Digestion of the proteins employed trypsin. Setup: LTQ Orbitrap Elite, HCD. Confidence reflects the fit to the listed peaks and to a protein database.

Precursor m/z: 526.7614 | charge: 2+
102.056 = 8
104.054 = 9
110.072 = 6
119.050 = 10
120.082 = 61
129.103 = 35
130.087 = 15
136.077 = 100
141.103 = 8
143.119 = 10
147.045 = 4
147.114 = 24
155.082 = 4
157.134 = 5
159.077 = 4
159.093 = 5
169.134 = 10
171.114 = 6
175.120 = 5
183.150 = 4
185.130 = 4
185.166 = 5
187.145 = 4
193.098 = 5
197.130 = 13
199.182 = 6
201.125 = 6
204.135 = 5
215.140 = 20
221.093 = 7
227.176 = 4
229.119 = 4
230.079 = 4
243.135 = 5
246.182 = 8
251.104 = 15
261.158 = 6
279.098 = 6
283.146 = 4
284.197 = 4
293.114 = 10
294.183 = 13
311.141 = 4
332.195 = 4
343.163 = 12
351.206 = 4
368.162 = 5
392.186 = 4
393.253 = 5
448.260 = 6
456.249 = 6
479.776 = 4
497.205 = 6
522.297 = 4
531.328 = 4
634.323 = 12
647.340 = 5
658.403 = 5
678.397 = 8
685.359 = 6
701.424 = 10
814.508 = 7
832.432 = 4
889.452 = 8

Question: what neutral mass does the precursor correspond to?
Neutral mass = 2 × (m/z − 1.00728) = 1051.508 Da.

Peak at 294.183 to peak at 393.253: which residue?
With a residue mass of 99.068, valine (V) matches the gap of 99.070.

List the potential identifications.
YGFYEVFK
Confidence: secure, 99%

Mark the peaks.
102.056 Imm-E | 120.082 Imm-F | 129.103 y1-18 | 130.087 y1-17 | 136.077 Imm-Y | 147.114 y1 | 193.098 a2 | 201.125 EV-28 internal | 221.093 b2 | 229.119 EV internal | 283.146 FY-28 internal | 293.114 YE internal | 294.183 y2 | 311.141 FY internal | 368.162 b3 | 392.186 YEV internal | 393.253 y3 | 497.205 GFYE internal | 522.297 y4 | 685.359 y5 | 832.432 y6 | 889.452 y7

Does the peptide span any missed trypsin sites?
No site was missed.

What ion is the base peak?
The peak at m/z 136.077 is the ion Imm-Y, which here means the immonium ion of tyrosine.

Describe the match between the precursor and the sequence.
Referenced to the computed m/z of 526.7580, the error is +6.4 ppm.